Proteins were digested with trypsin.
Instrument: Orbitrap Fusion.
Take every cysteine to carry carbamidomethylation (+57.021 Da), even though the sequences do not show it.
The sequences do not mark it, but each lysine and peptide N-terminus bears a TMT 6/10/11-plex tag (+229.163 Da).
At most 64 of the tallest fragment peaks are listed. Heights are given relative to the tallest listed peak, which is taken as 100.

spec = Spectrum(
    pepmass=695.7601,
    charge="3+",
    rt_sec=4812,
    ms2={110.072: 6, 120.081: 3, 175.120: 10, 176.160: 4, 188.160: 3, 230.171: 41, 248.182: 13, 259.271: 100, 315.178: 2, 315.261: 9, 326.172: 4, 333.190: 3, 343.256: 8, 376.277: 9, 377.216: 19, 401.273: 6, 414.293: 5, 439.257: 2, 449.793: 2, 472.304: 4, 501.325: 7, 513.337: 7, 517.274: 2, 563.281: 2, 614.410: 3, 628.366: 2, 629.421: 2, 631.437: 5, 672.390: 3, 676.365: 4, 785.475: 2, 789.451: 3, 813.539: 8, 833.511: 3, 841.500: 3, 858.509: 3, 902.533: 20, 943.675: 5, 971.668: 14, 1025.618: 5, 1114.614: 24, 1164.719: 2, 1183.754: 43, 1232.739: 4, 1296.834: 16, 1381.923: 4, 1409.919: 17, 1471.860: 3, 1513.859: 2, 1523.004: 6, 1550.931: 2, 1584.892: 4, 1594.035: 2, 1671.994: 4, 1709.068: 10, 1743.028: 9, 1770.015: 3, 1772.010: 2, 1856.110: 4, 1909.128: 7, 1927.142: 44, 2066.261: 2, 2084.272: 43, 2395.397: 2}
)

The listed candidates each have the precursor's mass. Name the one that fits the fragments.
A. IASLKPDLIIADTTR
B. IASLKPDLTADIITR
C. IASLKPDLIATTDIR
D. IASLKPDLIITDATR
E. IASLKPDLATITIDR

A: IASLKPDLIIADTTR. The matched b and y ions number 20 for A, 14 for B, 16 for C, 18 for D and 14 for E.

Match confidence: confident
Ions assigned: [(175.120, "y1"), (230.171, "tag ion"), (315.261, "a1"), (326.172, "int(PDL)"), (343.256, "b1"), (377.216, "y3"), (414.293, "b2"), (439.257, "int(PDLI)"), (501.325, "b3"), (563.281, "y5"), (614.410, "b4"), (629.421, "int(ASLK)"), (676.365, "y6"), (789.451, "y7"), (902.533, "y8"), (943.675, "a5"), (971.668, "b5"), (1114.614, "y10"), (1183.754, "b7"), (1296.834, "b8"), (1381.923, "a9"), (1409.919, "b9"), (1523.004, "b10"), (1594.035, "b11"), (1671.994, "y13"), (1709.068, "b12"), (1743.028, "y14")]